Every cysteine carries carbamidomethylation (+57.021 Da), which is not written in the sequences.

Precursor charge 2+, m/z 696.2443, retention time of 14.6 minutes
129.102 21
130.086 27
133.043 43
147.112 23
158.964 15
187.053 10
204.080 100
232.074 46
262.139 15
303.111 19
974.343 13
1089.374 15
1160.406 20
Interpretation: CAADESAENCDK plus a sodium ion in place of a proton (+21.982 Da), site not determined [40%]
Precursor neutral mass: 1390.474 Da
Peak labels: 147.11 [y1], 262.14 [y2], 974.34 [y8], 1089.37 [y9], 1160.41 [y10], 232.07 [b2], 303.11 [b3], 129.10 [y1-H2O], 130.09 [y1-NH3], 133.04 [a1], 204.08 [a2]

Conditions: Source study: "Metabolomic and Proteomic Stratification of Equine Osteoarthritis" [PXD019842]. Sample from Equus caballus. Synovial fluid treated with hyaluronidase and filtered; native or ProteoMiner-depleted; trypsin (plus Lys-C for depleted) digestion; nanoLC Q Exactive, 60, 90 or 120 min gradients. The sample: material: synovial fluid; extract: ProteoMiner depleted. Proteolytic enzyme: trypsin. Instrument: Q Exactive.